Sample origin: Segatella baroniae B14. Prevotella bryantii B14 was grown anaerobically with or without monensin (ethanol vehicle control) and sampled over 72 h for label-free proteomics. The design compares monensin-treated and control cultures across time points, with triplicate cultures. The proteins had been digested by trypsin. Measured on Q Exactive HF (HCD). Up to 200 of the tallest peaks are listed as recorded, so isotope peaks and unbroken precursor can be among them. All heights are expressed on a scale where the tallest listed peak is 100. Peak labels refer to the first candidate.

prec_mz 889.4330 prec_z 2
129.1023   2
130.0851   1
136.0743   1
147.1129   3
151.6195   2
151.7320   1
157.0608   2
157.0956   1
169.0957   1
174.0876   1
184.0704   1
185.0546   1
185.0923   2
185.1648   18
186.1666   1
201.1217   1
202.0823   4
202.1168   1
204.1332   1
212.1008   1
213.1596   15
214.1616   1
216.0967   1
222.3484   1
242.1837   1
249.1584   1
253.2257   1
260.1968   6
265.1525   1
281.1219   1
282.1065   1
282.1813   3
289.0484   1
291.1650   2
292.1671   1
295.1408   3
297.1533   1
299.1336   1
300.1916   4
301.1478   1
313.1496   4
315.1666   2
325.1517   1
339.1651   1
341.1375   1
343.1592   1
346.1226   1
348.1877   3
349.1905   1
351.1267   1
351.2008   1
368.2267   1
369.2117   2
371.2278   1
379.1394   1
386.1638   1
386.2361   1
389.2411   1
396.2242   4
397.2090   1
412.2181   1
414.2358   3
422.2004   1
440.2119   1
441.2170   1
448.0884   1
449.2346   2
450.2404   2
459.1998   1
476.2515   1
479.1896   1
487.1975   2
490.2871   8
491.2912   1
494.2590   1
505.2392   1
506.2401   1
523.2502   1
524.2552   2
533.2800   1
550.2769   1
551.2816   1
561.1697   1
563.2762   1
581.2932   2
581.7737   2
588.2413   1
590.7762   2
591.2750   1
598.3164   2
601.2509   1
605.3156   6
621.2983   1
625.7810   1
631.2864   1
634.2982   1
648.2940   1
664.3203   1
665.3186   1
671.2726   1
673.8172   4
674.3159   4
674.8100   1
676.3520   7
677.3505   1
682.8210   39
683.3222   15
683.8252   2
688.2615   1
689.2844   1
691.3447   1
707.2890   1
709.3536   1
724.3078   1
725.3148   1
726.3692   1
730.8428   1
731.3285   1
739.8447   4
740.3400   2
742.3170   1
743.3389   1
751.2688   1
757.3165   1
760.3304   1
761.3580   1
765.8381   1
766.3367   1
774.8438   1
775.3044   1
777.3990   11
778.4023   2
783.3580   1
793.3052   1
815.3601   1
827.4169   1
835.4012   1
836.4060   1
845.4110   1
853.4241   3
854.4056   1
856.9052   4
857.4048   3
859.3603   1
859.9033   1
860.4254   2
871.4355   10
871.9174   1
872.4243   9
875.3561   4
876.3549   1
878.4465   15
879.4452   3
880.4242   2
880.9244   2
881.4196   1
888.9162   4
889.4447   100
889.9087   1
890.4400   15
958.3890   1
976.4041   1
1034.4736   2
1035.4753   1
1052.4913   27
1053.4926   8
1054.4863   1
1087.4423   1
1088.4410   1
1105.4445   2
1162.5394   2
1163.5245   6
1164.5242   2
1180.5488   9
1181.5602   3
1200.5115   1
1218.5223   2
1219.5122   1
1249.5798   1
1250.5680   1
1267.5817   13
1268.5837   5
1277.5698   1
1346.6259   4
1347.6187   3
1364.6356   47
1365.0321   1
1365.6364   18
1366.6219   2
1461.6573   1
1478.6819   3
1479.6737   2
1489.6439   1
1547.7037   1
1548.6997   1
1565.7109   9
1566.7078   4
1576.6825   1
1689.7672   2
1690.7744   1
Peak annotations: 147.1129: y1 +K; 260.1968: y2 +L; 389.2411: y3 +E; 490.2871: y4 +T; 605.3156: y5 +D; 676.3520: y6 +A; 777.3990: y7 +T; 878.4465: y8 +T; 1052.4913: y9 +C(pam); 1180.5488: y10 +Q; 590.7762: y10++; 1267.5817: y11 +S; 634.2982: y11++; 1364.6356: y12 +P; 682.8210: y12++; 1478.6819: y13 +N; 739.8447: y13++; 1565.7109: y14 +S; 783.3580: y14++; 213.1596: b2 +VL; 300.1916: b3 +S; 414.2358: b4 +N; 598.3164: b6 +PS; 129.1023: y1-H2O; 130.0851: y1-NH3; 371.2278: y3-H2O; 1034.4736: y9-H2O; 1162.5394: y10-H2O; 1163.5245: y10-NH3; 581.7737: y10-H2O++; 1249.5798: y11-H2O; 1250.5680: y11-NH3; 625.7810: y11-NH3++; 1346.6259: y12-H2O; 673.8172: y12-H2O++; 1461.6573: y13-NH3; 730.8428: y13-H2O++; 731.3285: y13-NH3++; 1547.7037: y14-H2O; 774.8438: y14-NH3++; 282.1813: b3-H2O; 396.2242: b4-H2O; 397.2090: b4-NH3; 494.2590: b5-NH3; 581.2932: b6-NH3; 709.3536: b7-NH3; 185.1648: a2; 880.4242: p-H2O++; 880.9244: p-NH3++; 157.0956: internal PS-CO; 174.0876: internal SN-CO; 184.0704: internal SN-H2O; 185.0923: internal PS; 201.1217: internal LS; 202.0823: internal SN; 212.1008: internal NP; 216.0967: internal SQ; 281.1219: internal SNP-H2O; 295.1408: internal PSQ-H2O; 297.1533: internal LSN-H2O; 299.1336: internal SNP; 313.1496: internal PSQ; 315.1666: internal LSN; 346.1226: internal DTE; 386.1638: internal SNPS; 412.2181: internal LSNP; 487.1975: internal PSQC(pam); 588.2413: internal PSQC(pam)T; 186.1666: a2 isotope; 214.1616: b2 isotope; 491.2912: y4 isotope; 591.2750: y10++ isotope; 674.3159: y12-H2O++ isotope; 677.3505: y6 isotope; 683.3222: y12++ isotope; 683.8252: y12++ 2nd isotope; 740.3400: y13++ isotope; 778.4023: y7 isotope; 879.4452: y8 isotope; 881.4196: p-NH3++ isotope; 1035.4753: y9-H2O isotope; 1053.4926: y9 isotope; 1164.5242: y10-NH3 isotope; 1181.5602: y10 isotope; 1268.5837: y11 isotope; 1347.6187: y12-H2O isotope; 1365.6364: y12 isotope; 1479.6737: y13 isotope; 1548.6997: y14-H2O isotope; 1566.7078: y14 isotope
Proposed peptides: {"VLSNPSQC(pam)TTADTELK": "fairly high, 90%"}
Mods: propionamide on C8
Formula: C73H124N20O29S
Mass error: -2.8 ppm
Explained intensity: 61%
Bond coverage: 14 of 15
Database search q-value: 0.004
Protein's organism: Segatella baroniae
Order taken from the database: V1-L2